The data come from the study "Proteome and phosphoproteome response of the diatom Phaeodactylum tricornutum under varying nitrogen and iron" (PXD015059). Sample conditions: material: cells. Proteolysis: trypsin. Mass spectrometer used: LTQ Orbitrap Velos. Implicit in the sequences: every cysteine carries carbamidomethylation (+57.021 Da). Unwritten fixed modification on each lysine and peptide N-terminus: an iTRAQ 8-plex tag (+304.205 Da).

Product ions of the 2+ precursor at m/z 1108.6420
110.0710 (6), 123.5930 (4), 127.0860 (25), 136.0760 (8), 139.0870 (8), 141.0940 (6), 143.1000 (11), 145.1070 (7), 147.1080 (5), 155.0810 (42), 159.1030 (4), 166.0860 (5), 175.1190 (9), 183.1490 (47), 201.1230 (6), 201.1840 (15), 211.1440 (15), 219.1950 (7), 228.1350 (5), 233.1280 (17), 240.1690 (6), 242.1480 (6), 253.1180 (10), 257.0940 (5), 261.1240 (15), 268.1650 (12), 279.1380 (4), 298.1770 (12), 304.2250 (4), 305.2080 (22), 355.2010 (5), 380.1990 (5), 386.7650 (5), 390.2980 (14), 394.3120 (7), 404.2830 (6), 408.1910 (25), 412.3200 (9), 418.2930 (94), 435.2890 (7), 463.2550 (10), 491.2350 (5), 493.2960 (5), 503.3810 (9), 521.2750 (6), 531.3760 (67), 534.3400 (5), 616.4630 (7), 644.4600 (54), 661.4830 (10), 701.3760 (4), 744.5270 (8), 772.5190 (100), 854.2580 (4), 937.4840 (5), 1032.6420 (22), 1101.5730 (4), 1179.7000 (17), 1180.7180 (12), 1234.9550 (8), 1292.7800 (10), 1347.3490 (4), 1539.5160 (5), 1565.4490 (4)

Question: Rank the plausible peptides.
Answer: ILLQPYFLISGFGPLSF (prob. 0.99)

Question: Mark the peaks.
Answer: 127.0860 [internal GP-CO]; 136.0760 [Imm-Y]; 155.0810 [internal GP]; 166.0860 [y(1)]; 183.1490 [internal PL-CO]; 201.1230 [internal IS]; 211.1440 [internal PL]; 233.1280 [internal PY-CO]; 242.1480 [internal LQ]; 253.1180 [y(2)]; 261.1240 [internal PY]; 268.1650 [internal GPL]; 298.1770 [internal PLS]; 305.2080 [tag ion]; 390.2980 [a(1)]; 408.1910 [internal PYF]; 418.2930 [b(1)]; 463.2550 [y(4)]; 503.3810 [a(2)]; 521.2750 [internal PYFL]; 531.3760 [b(2)]; 616.4630 [a(3)]; 644.4600 [b(3)]; 744.5270 [a(4)]; 772.5190 [b(4)]; 1032.6420 [b(6)]; 1179.7000 [b(7)]; 1292.7800 [b(8)]

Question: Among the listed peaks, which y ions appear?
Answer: y1, y2 and y4.

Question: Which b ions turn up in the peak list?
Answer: b1, b2, b3, b4, b6, b7 and b8.

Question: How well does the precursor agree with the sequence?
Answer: theoretical_mz=1108.6373; error=+4.3 ppm.

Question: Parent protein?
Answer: Protein kinase domain-containing protein (PHATRDRAFT_45008, B7FV98), residues 464 to 480.